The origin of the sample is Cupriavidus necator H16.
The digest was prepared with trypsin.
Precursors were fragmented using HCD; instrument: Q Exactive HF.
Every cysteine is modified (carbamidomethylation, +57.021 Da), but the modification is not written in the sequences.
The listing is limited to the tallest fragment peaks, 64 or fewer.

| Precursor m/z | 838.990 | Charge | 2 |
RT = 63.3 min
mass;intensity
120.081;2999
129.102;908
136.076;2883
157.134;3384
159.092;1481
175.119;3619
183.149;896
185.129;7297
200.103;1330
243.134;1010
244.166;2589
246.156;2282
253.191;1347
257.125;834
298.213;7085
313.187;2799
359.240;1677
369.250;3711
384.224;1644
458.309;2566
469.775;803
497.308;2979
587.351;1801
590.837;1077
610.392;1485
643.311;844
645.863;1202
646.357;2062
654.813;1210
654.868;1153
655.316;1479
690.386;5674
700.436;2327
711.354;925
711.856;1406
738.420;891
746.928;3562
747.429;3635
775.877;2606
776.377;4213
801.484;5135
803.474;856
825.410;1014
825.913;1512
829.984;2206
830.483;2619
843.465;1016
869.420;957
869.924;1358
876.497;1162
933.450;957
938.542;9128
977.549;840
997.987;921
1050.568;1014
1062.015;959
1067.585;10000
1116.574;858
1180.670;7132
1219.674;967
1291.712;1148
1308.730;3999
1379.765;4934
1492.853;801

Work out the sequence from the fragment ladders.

The precursor ion (m/z 838.990, charge 2+) has a neutral mass of 1675.965 Da.

From a start of water plus a proton (19.018), the y ions read from the C-terminal end:
y1 175.119: +156.101 = R
y2 246.156: +71.037 = A
y3 359.240: +113.084 = L/I
y4 458.309: +99.069 = V
y5 587.351: +129.042 = E
y6 700.436: +113.085 = L/I
y7 801.484: +101.048 = T
y8 938.542: +137.058 = H
y9 1067.585: +129.043 = E
y10 1180.670: +113.085 = L/I
y11 1308.730: +128.060 = Q
y12 1379.765: +71.035 = A
y13 1492.853: +113.088 = L/I
Step from the final y ion to the whole peptide (MH+): 184.12 = a gap (could be A + L/I, in either order)

b-ion ladder, read starting at the N-terminus, from a single proton (1.007):
b2 185.129: +184.122 = a gap (could be A + L/I, in either order)
b3 298.213: +113.084 = L/I
b4 369.250: +71.037 = A
b5 497.308: +128.058 = Q
b6 610.392: +113.084 = L/I
b8 876.497: +266.105 = a gap (could be E + H, in either order)
b9 977.549: +101.052 = T
b11 1219.674: +242.125 = a gap (could be E + L/I, or K + N, in either order)

Together the steps give [184.122 Da]LAQLEHTLEVLAR, with each open stretch written as its mass. L stands for leucine or isoleucine, which have the same mass.

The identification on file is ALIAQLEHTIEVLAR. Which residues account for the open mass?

Gap 184.122 -> AL (184.121)
The peptide's calculated mass is 1675.962 Da.

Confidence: near certain
Explained peaks: y9 1067.585, y8 938.542, b2 185.129, y10 1180.670, b3 298.213, y12(2+) 690.386, y7 801.484, y12 1379.765, y11 1308.730, b4 369.250, y13(2+) 13C 747.429, y1 175.119, y13(2+) 746.928, a2 157.134, b5 497.308, IAQ internal 313.187, p-17(2+) 830.483, y4 458.309, y6 700.436, y2 246.156, p-18(2+) 829.984, y11-17(2+) 646.357, y5 587.351, y3 359.240, b6 610.392, AQ internal 200.103, y11-18(2+) 645.863, b8 876.497, y11(2+) 654.868, y11-17 1291.712, y10(2+) 590.837, y9-17 1050.568, LE internal 243.134, b11 1219.674, y13-17(2+) 738.420, y14(2+) 803.474, b9 977.549, y8(2+) 469.775, y13 1492.853